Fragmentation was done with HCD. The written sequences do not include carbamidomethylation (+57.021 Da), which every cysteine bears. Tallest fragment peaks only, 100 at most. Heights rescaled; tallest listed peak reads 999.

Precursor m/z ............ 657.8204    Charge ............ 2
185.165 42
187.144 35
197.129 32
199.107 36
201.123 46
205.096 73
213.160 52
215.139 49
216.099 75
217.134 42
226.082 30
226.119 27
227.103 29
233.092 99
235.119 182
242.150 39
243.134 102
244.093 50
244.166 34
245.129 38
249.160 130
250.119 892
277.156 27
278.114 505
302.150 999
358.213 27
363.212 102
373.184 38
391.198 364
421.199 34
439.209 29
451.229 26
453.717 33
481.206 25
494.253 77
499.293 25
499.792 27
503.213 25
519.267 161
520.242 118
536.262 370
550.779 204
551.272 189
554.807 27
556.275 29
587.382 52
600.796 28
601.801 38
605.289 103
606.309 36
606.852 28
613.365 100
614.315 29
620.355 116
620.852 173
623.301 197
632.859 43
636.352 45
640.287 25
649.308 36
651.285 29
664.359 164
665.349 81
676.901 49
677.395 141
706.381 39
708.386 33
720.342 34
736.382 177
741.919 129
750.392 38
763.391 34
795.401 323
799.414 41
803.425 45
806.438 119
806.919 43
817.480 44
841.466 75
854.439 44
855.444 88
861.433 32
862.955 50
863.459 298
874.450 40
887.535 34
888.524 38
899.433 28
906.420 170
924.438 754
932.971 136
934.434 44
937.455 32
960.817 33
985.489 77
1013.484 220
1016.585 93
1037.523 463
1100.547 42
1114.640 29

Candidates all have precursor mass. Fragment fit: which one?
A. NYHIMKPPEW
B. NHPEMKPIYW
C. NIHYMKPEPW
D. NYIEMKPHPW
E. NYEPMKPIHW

NYIEMKPHPW (D). For the b and y ions, the match counts are 5 for A, 3 for B, 4 for C, 15 for D and 5 for E.

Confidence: secure, 99%
Fragment matches:
y1+ 205.096
int IE-CO 215.139
int PH 235.119
int IE 243.134
int YI-CO 249.160
a2+ 250.119
int YI 277.156
b2+ 278.114
y2+ 302.150
int KPH 363.212
b3-H2O+ 373.184
b3+ 391.198
y3-H2O+ 421.199
y3+ 439.209
y7-H2O++ 453.717
int MKPH 494.253
b4-NH3+ 503.213
y8++ 519.267
b4+ 520.242
y4+ 536.262
y9++ 600.796
parent-NH3++ 649.308
b5+ 651.285
y5+ 664.359
y6+ 795.401
y7-H2O+ 906.420
y7+ 924.438
a8+ 985.489
b8+ 1013.484
y8+ 1037.523